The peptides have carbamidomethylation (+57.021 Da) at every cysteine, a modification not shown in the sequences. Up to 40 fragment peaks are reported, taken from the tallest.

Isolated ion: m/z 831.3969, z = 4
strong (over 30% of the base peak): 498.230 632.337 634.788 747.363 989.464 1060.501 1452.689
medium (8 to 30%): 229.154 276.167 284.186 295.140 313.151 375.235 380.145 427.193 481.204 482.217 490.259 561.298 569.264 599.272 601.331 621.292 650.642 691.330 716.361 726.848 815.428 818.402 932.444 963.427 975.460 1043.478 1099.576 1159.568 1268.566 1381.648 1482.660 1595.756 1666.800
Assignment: DVPAQEWDHVSFAIAPNTNAVAGNADAADVTR, probability 0.90
Modified residues: none | Precursor mass error: -2.0 ppm | Bonds covered: 14 of 31 | Species: Myxococcus xanthus | Observed mass: 3321.558 Da
Fragment annotation: 276.167 y2+; 375.235 y3+; 490.259 y4+; 561.298 y5+; 632.337 y6+; 747.363 y7+; 818.402 y8+; 932.444 y9+; 989.464 y10+; 1060.501 y11+; 1159.568 y12+; 1482.660 b13+; 1595.756 b14+; 1666.800 b15+; 1381.648 b27++; 1043.478 y11-NH3+; 295.140 int PNT-H2O; 313.151 int PNT; 427.193 int PNTN; 498.230 int PNTNA

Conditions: The specimen is from Myxococcus xanthus DK 1622. Sample details: strain: DK1622 derivative. Digested with trypsin. Instrument for these spectra: Q Exactive.